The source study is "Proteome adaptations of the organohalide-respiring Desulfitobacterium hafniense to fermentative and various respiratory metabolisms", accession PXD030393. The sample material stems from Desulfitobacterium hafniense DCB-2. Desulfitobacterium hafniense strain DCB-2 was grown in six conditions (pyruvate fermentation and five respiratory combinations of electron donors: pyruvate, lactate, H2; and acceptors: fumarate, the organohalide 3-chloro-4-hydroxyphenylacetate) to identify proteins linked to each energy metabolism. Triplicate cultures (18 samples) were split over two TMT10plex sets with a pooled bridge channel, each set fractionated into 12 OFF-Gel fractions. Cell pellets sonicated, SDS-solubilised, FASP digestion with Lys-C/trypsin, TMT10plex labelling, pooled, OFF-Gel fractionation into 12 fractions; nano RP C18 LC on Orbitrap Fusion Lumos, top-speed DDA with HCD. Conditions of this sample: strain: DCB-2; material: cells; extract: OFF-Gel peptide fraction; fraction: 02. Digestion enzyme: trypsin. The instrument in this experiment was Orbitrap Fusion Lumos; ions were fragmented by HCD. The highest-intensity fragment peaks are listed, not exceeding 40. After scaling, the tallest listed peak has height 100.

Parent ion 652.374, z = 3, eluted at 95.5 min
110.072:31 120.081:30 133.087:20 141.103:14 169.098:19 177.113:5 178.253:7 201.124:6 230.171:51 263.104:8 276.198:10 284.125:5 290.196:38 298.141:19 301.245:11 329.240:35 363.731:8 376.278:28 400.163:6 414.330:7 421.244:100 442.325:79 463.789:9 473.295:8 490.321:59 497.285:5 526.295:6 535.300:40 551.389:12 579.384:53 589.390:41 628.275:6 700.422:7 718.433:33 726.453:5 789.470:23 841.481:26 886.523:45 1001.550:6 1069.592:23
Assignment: (tmt)-VIHFDIDPAEVNK(tmt)
Confidence: very strong, 99%
Other contenders: none in contention
Chemical formula: C84[13C]8H145N19[15N]2O25; Matched intensity: 93%; Cleavages seen: 12 of 12; Taxon: Desulfitobacterium hafniense; Precursor neutral mass: 1954.100 Da; Order not shown by the fragments: none
Matched peaks:
110.072 31 imm. H
120.081 30 imm. F
133.087 20 ?
141.103 14 int(PA-CO)
169.098 19 int(PA)
177.113 5 ?
178.253 7 ?
201.124 6 ?
230.171 51 cleaved tag
263.104 8 int(FD)
276.198 10 ?
284.125 5 int(DPA)
290.196 38 b3++
298.141 19 int(PAE)
301.245 11 a1
329.240 35 b1
363.731 8 b4++
376.278 28 y1
400.163 6 int(HFD)
414.330 7 a2
421.244 100 b5++
442.325 79 b2
463.789 9 ?
473.295 8 y2-NH3
490.321 59 y2
497.285 5 ?
526.295 6 b7-H2O++
535.300 40 b7++
551.389 12 a3
579.384 53 b3
589.390 41 y3
628.275 6 ?
700.422 7 y4-H2O
718.433 33 y4
726.453 5 b4
789.470 23 y5
841.481 26 b5
886.523 45 y6
1001.550 6 y7
1069.592 23 b7